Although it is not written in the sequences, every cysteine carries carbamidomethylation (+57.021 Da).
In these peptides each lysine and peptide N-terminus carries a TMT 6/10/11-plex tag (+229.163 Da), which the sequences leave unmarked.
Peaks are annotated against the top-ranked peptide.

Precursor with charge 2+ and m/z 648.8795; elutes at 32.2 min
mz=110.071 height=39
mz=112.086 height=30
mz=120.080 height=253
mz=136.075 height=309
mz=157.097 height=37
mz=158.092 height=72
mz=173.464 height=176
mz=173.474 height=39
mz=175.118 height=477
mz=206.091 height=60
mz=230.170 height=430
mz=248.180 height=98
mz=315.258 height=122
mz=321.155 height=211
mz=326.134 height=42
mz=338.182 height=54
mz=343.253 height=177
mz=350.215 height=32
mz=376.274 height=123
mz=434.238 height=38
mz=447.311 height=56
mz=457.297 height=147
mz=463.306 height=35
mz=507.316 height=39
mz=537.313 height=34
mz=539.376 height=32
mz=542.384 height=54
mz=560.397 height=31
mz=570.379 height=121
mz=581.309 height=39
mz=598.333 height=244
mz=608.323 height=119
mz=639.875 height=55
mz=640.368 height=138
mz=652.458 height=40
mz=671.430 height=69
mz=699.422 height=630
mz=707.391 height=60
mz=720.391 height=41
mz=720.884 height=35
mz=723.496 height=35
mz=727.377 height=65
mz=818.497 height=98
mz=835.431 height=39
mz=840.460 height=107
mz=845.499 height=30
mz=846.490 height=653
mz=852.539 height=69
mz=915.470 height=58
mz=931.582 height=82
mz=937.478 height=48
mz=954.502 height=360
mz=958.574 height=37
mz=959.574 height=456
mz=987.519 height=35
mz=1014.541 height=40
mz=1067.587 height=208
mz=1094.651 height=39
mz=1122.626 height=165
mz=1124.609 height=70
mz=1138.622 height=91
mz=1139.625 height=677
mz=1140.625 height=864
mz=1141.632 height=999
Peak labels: 112.086 [imm(R-NH3)]; 120.080 [imm(F)]; 136.075 [imm(Y)]; 158.092 [y1-NH3]; 175.118 [y1]; 230.170 [cleaved tag]; 315.258 [a1]; 321.155 [y2-NH3]; 338.182 [y2]; 343.253 [b1]; 434.238 [y3-NH3]; 457.297 [b2]; 542.384 [a3]; 570.379 [b3]; 581.309 [y4-NH3]; 598.333 [y4]; 639.875 [p-H2O++]; 640.368 [p-NH3++]; 671.430 [a4]; 699.422 [b4]; 727.377 [y5]; 818.497 [a5]; 840.460 [y6]; 846.490 [b5]; 931.582 [a6]; 937.478 [y7-NH3]; 954.502 [y7]; 959.574 [b6]
Candidate peptides:
1. LNLEFLYR (almost certain)
Formula: C59[13C]4H98N13[15N]O15; Calculated monoisotopic mass: 1295.7441 Da; Intensity explained: 54%; Protein's organism: Chaetomium thermophilum; Precursor neutral mass: 1295.744 Da

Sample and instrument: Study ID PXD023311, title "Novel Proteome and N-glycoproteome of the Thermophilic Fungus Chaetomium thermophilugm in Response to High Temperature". The biological material was derived from Thermochaetoides thermophila. Conditions of this sample: strain: CGMCC 3.17990; material: mycelium; medium: CCM medium; time: 3 days growth; temperature: 30, 50 and 55 °C mixed in one TMT set; fraction: 8. The digestion used trypsin. Mass spectrometer: Q Exactive Plus. Fragmentation method: HCD.